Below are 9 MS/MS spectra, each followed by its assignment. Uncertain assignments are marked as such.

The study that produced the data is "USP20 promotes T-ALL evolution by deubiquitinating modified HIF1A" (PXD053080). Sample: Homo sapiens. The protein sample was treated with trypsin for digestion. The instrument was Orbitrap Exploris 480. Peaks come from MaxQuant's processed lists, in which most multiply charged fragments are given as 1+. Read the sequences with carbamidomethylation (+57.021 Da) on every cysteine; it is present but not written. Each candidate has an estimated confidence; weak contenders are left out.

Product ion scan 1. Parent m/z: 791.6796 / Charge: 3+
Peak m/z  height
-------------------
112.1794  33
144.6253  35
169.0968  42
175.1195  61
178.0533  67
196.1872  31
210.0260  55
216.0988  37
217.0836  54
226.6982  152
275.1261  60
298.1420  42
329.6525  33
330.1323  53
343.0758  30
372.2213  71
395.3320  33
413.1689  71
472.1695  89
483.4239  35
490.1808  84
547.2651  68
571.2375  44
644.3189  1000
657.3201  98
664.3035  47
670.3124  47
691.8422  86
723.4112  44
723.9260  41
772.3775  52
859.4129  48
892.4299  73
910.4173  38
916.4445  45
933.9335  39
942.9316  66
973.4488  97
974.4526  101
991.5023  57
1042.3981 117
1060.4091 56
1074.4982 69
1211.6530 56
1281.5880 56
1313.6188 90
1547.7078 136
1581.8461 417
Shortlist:
- SEDGTPAEDGTPAATGGSQPPSMGR (confidence 90%)
Elemental formula: C94H149N29O41S
Matched intensity: 56%
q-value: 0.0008
Protein's organism: Homo sapiens
Peak annotations: 644.3189 y6 | 1042.3981 b11-H2O | 974.4526 y10 13C | 657.3201 y14++ | 973.4488 y10 | 1313.6188 y14 | 472.1695 b5-H2O | 490.1808 b5 | 413.1689 PAED internal | 1074.4982 y11 | 547.2651 y5 | 175.1195 y1 | 1060.4091 b11 | 217.0836 b2 | 772.3775 y7 | 859.4129 y8 | 916.4445 y9 | 571.2375 PAEDGT internal | 298.1420 PAE internal | 169.0968 PA internal | 933.9335 y20-NH3++ | 216.0988 SQ internal

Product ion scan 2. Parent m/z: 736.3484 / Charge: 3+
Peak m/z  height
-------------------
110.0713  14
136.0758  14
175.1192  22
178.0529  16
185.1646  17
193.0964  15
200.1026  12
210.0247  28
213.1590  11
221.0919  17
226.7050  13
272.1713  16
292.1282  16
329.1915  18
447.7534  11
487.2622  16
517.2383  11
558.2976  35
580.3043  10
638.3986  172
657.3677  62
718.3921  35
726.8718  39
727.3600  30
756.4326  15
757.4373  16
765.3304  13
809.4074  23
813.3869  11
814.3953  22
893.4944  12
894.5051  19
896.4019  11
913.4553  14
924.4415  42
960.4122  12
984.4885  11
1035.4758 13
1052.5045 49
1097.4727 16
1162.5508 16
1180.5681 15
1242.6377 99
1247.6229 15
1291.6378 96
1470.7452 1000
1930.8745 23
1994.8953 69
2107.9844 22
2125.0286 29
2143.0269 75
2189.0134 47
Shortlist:
- VLTNHIHTGHHSSM(+15.99)FWMR (confidence 45%)
- VLTNHIHTGHHSSMFWM(+15.99)R (confidence 40%)
Protein's organism: Homo sapiens
Peak annotations, assuming the first: 1994.8953 y16 | 2107.9844 y17 | 175.1192 y1 | 185.1646 a2 | 1097.4727 y8 | 487.2622 b9++ | 1247.6229 b11 | 110.0713 imm. H | 765.3304 y12++ | 960.4122 y7 | 213.1590 b2

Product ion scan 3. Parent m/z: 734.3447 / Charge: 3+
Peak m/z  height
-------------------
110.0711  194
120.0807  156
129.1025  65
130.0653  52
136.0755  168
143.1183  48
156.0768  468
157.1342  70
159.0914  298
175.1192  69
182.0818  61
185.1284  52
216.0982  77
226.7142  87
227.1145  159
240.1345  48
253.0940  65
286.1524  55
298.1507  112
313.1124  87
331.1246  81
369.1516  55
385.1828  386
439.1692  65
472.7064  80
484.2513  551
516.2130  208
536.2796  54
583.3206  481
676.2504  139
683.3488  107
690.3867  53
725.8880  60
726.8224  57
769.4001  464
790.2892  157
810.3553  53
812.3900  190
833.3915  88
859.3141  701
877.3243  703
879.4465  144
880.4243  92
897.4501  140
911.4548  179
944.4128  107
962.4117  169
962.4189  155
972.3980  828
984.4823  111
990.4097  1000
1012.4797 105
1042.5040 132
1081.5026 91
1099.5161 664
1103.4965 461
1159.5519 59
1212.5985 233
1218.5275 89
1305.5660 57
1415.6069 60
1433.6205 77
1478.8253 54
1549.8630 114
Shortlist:
- GIIHDPYSEFMVEEHELR (confidence 90%)
Elemental formula: C98H145N25O31S
Matched intensity: 14%
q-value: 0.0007
Protein's organism: Homo sapiens
Peak annotations: 110.0711 imm. H | 812.3900 y6 | 911.4548 y7 | 136.0755 imm. Y | 120.0807 imm. F | 1042.5040 y8 | 984.4823 a9 | 683.3488 y5 | 1012.4797 b9 | 833.3915 y13++ | 175.1192 y1 | 1159.5519 b10 | 536.2796 b5 | 143.1183 a2

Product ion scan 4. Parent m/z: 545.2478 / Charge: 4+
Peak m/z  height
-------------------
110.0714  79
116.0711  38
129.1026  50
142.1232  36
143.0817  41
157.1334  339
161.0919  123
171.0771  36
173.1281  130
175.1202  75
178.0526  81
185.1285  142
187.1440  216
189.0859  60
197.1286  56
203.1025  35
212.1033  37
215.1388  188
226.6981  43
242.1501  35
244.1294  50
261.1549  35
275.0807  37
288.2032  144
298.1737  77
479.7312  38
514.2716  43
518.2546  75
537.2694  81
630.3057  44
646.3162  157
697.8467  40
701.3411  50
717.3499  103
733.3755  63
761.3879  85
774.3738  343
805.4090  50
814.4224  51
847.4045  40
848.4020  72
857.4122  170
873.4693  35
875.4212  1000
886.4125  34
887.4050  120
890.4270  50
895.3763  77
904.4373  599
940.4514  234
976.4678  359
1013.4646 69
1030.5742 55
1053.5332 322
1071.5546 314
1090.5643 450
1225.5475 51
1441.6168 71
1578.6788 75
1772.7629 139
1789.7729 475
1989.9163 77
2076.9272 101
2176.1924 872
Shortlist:
- TSSLPNHSEPDHDTDAGLER (confidence 90%)
Elemental formula: C88H136N28O37
Matched intensity: 16%
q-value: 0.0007
Protein's organism: Homo sapiens
Peak annotations: 1789.7729 y16 | 1772.7629 y16-NH3 | 161.0919 a2 | 2076.9272 y19 | 761.3879 y7 | 110.0714 imm. H | 1989.9163 y18 | 175.1202 y1 | 1578.6788 y14 | 1441.6168 y13 | 1013.4646 y9 | 189.0859 b2 | 1225.5475 y11 | 171.0771 b2-H2O

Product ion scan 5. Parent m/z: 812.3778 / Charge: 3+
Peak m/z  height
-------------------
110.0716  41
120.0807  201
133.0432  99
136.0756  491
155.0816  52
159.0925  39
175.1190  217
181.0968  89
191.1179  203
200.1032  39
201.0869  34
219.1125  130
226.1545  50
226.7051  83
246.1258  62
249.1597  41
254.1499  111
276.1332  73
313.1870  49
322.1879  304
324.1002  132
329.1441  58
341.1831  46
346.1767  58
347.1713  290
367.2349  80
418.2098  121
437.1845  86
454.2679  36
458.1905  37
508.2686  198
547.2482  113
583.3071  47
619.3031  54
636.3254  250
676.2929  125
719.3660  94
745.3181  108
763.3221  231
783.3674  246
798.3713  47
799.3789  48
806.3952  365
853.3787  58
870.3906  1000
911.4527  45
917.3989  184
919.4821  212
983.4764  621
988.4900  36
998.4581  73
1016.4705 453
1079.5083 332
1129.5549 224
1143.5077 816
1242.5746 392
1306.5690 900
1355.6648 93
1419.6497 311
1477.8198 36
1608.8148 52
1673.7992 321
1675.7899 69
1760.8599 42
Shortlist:
- AFQAEESPGVIYCISM(+15.99)QWFR (confidence 99%)
Elemental formula: C110H159N27O32S2
Matched intensity: 89%
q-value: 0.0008
Protein's organism: Homo sapiens
Peak annotations: 870.3906 y6 | 1306.5690 y9 | 1143.5077 y8 | 983.4764 y7 | 136.0756 imm. Y | 1016.4705 b10 | 1242.5746 y9-CH4SO | 806.3952 y6-CH4SO | 1079.5083 y8-CH4SO | 1419.6497 y10 | 322.1879 y2 | 347.1713 b3 | 636.3254 y4 | 783.3674 y5 | 763.3221 b7 | 1129.5549 b11 | 175.1190 y1 | 919.4821 y7-CH4SO | 191.1179 a2 | 120.0807 imm. F | 508.2686 y3 | 917.3989 b9 | 324.1002 YC internal | 219.1125 b2 | 676.2929 b6 | 418.2098 b4 | 547.2482 b5 | 254.1499 PGV internal | 745.3181 b7-H2O | 133.0432 imm. C(cam) | 719.3660 y5-CH4SO | 1355.6648 y10-CH4SO | 437.1845 IYC internal | 367.2349 PGVI internal | 998.4581 b10-H2O | 276.1332 FQ internal | 246.1258 y3-NH3++ | 329.1441 QAE internal | 619.3031 y4-NH3 | 155.0816 PG internal | 341.1831 SPGV internal | 200.1032 QA internal | 159.0925 imm. W | 458.1905 QAEE internal | 201.0869 AE internal

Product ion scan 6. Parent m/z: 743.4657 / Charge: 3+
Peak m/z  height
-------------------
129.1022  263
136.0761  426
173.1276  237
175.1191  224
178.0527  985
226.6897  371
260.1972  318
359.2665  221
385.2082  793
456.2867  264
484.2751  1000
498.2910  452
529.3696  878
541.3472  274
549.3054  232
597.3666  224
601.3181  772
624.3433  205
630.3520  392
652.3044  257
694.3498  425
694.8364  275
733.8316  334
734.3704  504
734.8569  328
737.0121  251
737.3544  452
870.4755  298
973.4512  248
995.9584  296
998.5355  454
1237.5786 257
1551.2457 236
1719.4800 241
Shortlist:
- KPVKIDPKIISEHLAVISIK (confidence 40%)
- anything else (confidence 60%)
Peak annotations: 260.1972 y2 | 129.1022 y1-H2O

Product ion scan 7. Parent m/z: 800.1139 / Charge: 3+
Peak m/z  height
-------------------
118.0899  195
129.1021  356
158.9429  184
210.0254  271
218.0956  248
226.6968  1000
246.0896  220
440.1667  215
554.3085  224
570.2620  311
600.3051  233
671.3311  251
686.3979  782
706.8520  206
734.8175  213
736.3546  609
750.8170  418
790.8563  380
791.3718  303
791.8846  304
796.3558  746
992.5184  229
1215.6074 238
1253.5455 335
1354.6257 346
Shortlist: unidentified

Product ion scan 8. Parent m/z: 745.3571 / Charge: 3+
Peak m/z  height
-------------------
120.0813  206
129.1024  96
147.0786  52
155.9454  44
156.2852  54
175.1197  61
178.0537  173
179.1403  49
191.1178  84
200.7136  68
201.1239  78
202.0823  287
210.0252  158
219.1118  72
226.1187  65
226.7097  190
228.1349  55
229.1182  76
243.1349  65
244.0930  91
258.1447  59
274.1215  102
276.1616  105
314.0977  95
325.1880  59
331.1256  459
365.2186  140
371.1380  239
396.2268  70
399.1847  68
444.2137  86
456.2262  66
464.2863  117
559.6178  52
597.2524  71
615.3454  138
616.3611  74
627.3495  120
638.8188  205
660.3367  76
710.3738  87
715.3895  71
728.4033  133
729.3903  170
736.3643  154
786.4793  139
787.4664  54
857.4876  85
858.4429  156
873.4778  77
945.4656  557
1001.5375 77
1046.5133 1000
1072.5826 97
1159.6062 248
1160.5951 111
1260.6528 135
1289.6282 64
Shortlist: none found

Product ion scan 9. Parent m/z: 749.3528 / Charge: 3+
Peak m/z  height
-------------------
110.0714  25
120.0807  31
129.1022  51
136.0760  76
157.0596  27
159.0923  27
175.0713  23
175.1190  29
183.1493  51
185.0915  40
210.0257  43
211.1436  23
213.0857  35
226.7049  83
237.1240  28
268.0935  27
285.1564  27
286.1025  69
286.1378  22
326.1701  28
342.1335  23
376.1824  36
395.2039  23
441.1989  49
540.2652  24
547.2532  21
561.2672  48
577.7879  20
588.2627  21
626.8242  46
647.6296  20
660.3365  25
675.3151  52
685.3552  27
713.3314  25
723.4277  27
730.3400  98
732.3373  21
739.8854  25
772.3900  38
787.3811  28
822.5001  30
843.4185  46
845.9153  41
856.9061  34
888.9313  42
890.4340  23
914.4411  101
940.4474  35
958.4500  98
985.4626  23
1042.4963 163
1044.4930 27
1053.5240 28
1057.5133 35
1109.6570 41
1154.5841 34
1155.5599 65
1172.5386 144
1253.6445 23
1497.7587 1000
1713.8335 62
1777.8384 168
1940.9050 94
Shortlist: no peptide assigned